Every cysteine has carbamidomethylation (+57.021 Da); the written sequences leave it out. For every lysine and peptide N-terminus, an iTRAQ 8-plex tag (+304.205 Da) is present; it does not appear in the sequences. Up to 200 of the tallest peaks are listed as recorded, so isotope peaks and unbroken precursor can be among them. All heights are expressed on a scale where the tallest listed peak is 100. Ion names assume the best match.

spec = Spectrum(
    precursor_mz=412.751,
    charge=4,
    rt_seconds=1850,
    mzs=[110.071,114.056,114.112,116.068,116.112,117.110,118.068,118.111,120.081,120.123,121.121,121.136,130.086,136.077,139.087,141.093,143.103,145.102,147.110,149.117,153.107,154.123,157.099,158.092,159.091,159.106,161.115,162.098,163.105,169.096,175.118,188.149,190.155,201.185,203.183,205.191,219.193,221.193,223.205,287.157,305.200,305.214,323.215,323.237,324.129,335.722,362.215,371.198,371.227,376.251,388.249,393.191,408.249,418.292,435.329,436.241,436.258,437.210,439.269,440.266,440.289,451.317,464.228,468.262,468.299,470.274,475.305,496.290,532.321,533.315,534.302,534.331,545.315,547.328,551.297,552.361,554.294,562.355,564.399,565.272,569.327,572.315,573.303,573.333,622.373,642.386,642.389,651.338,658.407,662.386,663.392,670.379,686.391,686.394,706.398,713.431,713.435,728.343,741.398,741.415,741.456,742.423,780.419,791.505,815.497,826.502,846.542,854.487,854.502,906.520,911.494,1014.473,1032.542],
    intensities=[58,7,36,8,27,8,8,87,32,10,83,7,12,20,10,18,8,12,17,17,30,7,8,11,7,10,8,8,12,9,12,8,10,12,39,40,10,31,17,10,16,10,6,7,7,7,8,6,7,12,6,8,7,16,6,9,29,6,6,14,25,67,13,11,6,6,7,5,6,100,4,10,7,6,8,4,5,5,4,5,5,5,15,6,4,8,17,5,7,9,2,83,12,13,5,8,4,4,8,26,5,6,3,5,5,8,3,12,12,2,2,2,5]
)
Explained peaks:
ion	m/z
imm(H)	110.071
reporter ion	114.112
reporter ion	116.112
reporter ion	117.110
reporter ion	118.111
reporter ion	121.121
b2++	287.157
tag ion	305.214
p-H2O++++	408.249
b1	436.258
y1	451.317
a2	545.315
y2	552.361
b2	573.303
a3	658.407
y3-H2O	663.392
b3	686.394
b5	854.487
Best hit: MHLPALETK
Est. probability: 95%
Alternative assignments: nothing close
PTMs: only the fixed ones; Molecular formula: C60[13C]14H126N18[15N]2O19S; Source protein: Dystrophin (DMD, A0ABI7Z5W7); Measured neutral mass: 1646.975 Da

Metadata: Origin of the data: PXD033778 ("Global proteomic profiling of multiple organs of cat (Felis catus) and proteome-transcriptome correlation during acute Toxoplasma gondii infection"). The sample was obtained from Felis catus. Conditions of this sample: time: 7 days post-infection. Peptides were generated by digestion with trypsin. The measurements were made on TripleTOF 5600.